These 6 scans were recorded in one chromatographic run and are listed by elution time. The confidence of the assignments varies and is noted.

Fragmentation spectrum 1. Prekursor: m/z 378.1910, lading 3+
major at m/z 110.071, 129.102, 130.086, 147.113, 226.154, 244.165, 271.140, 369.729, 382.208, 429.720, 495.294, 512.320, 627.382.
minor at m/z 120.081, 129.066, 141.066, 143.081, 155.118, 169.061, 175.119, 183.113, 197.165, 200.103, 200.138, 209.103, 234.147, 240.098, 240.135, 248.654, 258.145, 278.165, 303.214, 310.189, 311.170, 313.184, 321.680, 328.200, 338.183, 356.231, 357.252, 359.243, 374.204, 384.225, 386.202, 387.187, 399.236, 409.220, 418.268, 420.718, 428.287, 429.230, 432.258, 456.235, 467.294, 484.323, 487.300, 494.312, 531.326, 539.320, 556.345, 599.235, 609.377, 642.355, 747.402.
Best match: EGAQSEVEKR
Est. probability: 90%
Lower-ranked matches: none
PTMs: none
Share of listed intensity explained: 11%
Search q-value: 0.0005
From protein: ATPase family gene 2 protein homolog A (Afg2a, Q3UMC0)
Species: Mus musculus
Stretches of unproven order: E1-Q4, S5-E6
Marked peaks: b2-H2O 169.061 | y1 175.119 | b3-H2O 240.098 | y2 303.214 | y5-H2O^2 321.680 | y6^2 374.204 | y7-H2O^2 429.230 | y7-NH3^2 429.720 | y3 432.258 | y4 531.326 | y5-H2O 642.355 | y6 747.402
Likely also present: KAQALPK [z=2] - y1 147.113 | b2 200.138 | y2 244.165 | b3 328.200 | y3 357.252 | b4 399.236 | y4 428.287 | b5 512.320 | y5 556.345 | b6 609.377 | y6 627.382

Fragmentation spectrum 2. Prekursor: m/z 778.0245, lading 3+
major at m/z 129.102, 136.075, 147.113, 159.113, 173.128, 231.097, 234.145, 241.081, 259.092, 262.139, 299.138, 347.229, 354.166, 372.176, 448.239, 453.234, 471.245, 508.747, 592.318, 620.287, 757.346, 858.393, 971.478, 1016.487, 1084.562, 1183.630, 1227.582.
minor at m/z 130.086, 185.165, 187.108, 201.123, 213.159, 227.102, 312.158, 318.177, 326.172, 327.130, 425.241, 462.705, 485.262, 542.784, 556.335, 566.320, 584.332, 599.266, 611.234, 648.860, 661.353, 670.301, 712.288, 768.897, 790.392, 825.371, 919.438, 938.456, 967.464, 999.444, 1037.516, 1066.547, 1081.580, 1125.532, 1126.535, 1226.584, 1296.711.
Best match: SVPVDSAEAQSGGMPEETLENGK
Est. probability: 90%
Lower-ranked matches: none
PTMs: none
Share of listed intensity explained: 15%
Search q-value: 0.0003
From protein: ATP-dependent RNA helicase DDX18 (Ddx18, Q8K363)
Species: Mus musculus
Stretches of unproven order: S1-V2, P3-M14, T18-E20, N21-G22
Marked peaks: y1-H2O 129.102 | y1-NH3 130.086 | y1 147.113 | a2 159.113 | b2 187.108 | y3 318.177 | y9^2 508.747 | y6 661.353 | y7 790.392 | y8 919.438 | y9 1016.487
Likely also present: EEIVLLTHGDSVDK [z=2] - b2 259.092 | y2 262.139 | b3 372.176 | y4 448.239 | b4 471.245 | b5 584.332 | y6 620.287 | y7 757.346 | y8 858.393 | y9 971.478 | y10 1084.562 | y11 1183.630 | y12 1296.711

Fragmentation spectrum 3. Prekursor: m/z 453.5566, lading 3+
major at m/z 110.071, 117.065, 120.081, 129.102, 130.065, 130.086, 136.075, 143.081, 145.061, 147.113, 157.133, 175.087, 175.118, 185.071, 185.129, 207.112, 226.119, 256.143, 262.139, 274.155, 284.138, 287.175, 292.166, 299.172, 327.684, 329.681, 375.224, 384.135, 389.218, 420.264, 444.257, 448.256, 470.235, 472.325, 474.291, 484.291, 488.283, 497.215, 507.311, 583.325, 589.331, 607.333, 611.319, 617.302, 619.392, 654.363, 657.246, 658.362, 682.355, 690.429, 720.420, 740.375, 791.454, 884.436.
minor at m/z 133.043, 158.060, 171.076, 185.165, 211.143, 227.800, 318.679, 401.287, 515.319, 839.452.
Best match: HMDLC[Carbamidomethyl]LTVVDR
Est. probability: 90%
Lower-ranked matches: none
PTMs: carbamidomethylation on C5
Share of listed intensity explained: 12%
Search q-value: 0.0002
From protein: Polypeptide N-acetylgalactosaminyltransferase 2 (Galnt2, Q6PB93)
Species: Mus musculus
Stretches of unproven order: H1-D3, V9-D10
Marked peaks: Imm-H 110.071 | Imm-C(cam) 133.043 | y1 175.118 | b3 384.135 | y3 389.218 | y4 488.283 | b4 497.215 | y5 589.331 | b5 657.246

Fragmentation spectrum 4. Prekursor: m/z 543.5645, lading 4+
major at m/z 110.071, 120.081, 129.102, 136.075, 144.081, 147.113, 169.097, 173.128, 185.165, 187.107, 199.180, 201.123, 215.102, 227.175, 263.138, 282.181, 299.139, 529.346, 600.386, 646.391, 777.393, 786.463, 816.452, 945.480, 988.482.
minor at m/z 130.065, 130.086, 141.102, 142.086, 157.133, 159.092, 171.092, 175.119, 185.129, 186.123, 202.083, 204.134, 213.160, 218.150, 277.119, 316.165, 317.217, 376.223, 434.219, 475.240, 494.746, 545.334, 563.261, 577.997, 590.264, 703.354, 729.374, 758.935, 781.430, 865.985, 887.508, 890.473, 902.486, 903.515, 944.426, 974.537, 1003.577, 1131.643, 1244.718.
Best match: DVIIVDSGKIEVEKPFAIAK
Est. probability: 99%
Lower-ranked matches: none
PTMs: none
Share of listed intensity explained: 28%
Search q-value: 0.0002
From protein: Peptidyl-prolyl cis-trans isomerase B (Ppib, P24369)
Species: Mus musculus
Stretches of unproven order: D1-V2, S7-K9, E11-V12, E13-K14, P15-I18
Marked peaks: Imm-F 120.081 | y1-H2O 129.102 | y1-NH3 130.086 | y1 147.113 | a2 187.107 | y2-NH3 201.123 | b2 215.102 | y2 218.150 | internal-PFA 316.165 | y6 646.391 | y14^2 758.935 | y15^2 816.452 | y16^2 865.985 | y8 903.515 | y10 1131.643 | y11 1244.718
Likely also present: YYNSIGDIIDHYR [z=3] - y1 175.119 | y3 475.240 | y4 590.264 | y5 703.354 | y8 988.482

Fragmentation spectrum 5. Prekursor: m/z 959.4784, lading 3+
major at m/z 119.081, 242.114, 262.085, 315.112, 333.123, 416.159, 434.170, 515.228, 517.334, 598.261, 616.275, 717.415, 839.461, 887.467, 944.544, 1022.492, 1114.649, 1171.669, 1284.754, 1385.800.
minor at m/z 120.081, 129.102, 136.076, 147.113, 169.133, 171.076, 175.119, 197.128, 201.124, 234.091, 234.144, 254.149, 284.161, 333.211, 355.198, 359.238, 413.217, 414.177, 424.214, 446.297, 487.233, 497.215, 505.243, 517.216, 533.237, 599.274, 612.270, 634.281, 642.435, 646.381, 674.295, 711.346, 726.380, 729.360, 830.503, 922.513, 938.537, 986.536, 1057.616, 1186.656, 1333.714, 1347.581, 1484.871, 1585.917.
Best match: LPGQPHEDSEEQPVFSIVPC[Carbamidomethyl]VLEAAK
Est. probability: 60%
Lower-ranked matches: none
Marked peaks: Imm-F 120.081 | y1-H2O 129.102 | y1 147.113 | y2-NH3 201.124 | b12^2 674.295 | y8 887.467 | y9 986.536 | y11 1186.656 | y12 1333.714 | b12 1347.581

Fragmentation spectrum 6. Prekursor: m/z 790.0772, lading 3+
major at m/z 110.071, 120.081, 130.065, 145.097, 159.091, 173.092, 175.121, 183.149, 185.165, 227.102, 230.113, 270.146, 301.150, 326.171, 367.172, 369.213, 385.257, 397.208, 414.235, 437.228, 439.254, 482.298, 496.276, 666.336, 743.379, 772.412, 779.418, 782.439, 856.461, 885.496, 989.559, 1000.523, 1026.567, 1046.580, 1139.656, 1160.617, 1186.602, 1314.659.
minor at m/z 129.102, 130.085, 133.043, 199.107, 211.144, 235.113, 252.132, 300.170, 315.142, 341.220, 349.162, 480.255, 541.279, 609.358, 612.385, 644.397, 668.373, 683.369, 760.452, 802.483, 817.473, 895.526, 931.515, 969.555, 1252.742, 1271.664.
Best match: TTWGLPIDAVQWDIC[Carbamidomethyl]NLPLR
Est. probability: 90%
Lower-ranked matches: none
PTMs: carbamidomethylation on C15
Share of listed intensity explained: 33%
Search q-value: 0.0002
From protein: tRNA (guanine(6)-N(2))-methyltransferase THUMP3 (Thumpd3, P97770)
Species: Mus musculus
Stretches of unproven order: T1-V10, N16-L17, P18-L19
Marked peaks: Imm-C(cam) 133.043 | Imm-W 159.091 | y1 175.121 | internal-PID 326.171 | y3 385.257 | internal-PIDA 397.208 | internal-LPID 439.254 | internal-PIDAV 496.276 | b5-H2O 541.279 | y5 612.385 | y6 772.412 | y7 885.496 | y8 1000.523 | y9 1186.602 | y10 1314.659

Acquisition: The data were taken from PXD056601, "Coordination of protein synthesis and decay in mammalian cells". The sample was taken from Mus musculus. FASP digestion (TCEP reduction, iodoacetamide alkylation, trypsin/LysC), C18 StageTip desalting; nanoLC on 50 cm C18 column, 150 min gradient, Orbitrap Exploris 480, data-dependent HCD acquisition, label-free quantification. The proteins had been digested by trypsin. Acquired on Orbitrap Exploris 480 with HCD.